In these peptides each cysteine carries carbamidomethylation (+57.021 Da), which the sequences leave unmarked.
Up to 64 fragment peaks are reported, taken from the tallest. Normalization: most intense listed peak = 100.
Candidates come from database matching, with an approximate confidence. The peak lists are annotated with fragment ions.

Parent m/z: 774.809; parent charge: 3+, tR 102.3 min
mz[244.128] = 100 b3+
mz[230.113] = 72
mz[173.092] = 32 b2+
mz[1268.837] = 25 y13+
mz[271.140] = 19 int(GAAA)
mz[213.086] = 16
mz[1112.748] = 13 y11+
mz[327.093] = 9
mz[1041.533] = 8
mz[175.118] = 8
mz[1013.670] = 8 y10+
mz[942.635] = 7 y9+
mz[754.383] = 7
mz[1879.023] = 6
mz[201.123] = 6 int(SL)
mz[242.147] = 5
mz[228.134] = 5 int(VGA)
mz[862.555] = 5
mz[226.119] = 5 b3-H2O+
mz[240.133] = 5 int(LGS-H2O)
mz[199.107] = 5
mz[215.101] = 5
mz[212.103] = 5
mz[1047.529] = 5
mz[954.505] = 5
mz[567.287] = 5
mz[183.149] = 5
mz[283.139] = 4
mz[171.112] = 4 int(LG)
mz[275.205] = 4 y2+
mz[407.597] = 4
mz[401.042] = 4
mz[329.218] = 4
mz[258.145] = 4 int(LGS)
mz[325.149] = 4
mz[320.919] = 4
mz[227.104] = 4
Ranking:
1. TAALGSVGAAAAIGVVAGIASLLLKK (90%)
Formula: C105H188N28O30
Calculated mass: 2321.4046 Da
Source protein: Uncharacterized protein (PTTT1_LOCUS36367, A0A8J9SDW1)
Residues: 37-62
Organism: Phaeodactylum tricornutum
Neutral mass: 2321.405 Da
Stretches of unproven order: T1-A2, L4-I13, G14-V15, G18-L24

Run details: Organism(s): Phaeodactylum tricornutum. The sample was digested using trypsin. Source instrument: Q Exactive Plus.